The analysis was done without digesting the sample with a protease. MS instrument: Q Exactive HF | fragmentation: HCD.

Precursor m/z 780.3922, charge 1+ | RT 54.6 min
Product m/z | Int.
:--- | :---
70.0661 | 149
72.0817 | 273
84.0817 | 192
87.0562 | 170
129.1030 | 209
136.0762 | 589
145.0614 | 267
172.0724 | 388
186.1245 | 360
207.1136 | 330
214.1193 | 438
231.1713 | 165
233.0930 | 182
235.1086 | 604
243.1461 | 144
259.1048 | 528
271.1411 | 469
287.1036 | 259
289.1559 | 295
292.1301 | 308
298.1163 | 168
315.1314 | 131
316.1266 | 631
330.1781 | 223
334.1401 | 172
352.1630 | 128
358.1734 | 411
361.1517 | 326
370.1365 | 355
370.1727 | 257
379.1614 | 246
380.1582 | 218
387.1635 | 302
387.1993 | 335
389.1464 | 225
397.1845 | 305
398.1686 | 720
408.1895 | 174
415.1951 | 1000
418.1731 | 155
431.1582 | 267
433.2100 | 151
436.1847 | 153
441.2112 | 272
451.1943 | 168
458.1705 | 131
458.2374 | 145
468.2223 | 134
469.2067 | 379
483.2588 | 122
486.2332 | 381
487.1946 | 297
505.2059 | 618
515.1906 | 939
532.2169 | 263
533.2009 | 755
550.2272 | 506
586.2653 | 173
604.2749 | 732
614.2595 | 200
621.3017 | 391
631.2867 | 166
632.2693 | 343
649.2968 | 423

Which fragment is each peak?
y2 +VL 231.1713 | b2 +YA 235.1086 | b3 +G 292.1301 | b4 +S 379.1614 | b5 +G 436.1847 | b6 +N 550.2272 | b7 +V 649.2968 | b4-H2O 361.1517 | b5-H2O 418.1731 | b6-H2O 532.2169 | b6-NH3 533.2009 | b7-H2O 631.2867 | b7-NH3 632.2693 | a2 207.1136 | a5 408.1895 | a7 621.3017 | internal-SGN 259.1048 | internal-GNV 271.1411 | internal-GSGN 316.1266 | internal-SGNV 358.1734 | V immonium 72.0817 | N immonium 87.0562 | Y immonium 136.0762

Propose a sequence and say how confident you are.
  YAGSGNVL, probability 0.99

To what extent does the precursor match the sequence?
The m/z should be 780.3886 in theory, so the error is +4.6 ppm.

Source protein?
26S proteasome non-ATPase regulatory subunit 2 (PSMD2, Q13200), residues 600 to 607.

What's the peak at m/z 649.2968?
m/z: 649.2968 | Ion: b7 | Description: the first 7 residues (YAGSGNV), charge 1+